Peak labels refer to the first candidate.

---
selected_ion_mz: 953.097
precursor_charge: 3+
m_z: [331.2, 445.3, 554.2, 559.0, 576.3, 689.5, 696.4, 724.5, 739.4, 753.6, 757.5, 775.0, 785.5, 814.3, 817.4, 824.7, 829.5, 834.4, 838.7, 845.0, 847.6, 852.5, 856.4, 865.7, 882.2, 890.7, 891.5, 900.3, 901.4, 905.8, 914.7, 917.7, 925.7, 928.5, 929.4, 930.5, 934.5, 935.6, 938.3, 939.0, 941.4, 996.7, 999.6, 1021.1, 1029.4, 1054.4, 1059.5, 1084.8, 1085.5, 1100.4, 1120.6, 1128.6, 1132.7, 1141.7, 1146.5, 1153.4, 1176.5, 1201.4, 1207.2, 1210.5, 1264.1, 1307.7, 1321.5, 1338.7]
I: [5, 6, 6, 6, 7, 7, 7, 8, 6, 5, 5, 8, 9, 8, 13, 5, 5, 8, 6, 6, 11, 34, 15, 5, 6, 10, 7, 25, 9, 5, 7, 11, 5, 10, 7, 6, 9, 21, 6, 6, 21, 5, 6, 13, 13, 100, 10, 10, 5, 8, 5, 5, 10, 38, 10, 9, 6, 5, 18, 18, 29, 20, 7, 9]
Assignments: 331.2 -> y3; 445.3 -> y4; 554.2 -> b5; 576.3 -> y5; 689.5 -> y6; 775.0 -> b13(2+); 814.3 -> b7; 817.4 -> y7; 856.4 -> b14(2+); 900.3 -> b15(2+); 928.5 -> y8-18; 1021.1 -> b17(2+); 1029.4 -> b9; 1059.5 -> y9; 1084.8 -> b18(2+); 1128.6 -> y10-18; 1132.7 -> b19-18(2+); 1141.7 -> b19(2+); 1146.5 -> y10; 1176.5 -> b10; 1207.2 -> b20(2+); 1264.1 -> b21(2+); 1307.7 -> b22(2+)
Potential peptides:
1) HSTNNPYSQFQDEYSLEQIMNSPK (99%)
Share of listed intensity explained: 40%
Cleavages seen: 13 of 23
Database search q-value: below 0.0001

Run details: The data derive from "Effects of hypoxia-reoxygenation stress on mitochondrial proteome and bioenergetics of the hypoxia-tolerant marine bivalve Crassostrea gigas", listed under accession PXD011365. The sample material stems from Magallana gigas. Sample details: material: gill mitochondria; extract: phosphoprotein-enriched mitochondrial proteins. Peptides were produced with trypsin as the protease. The fragment scans are low resolution (about ±0.5 m/z).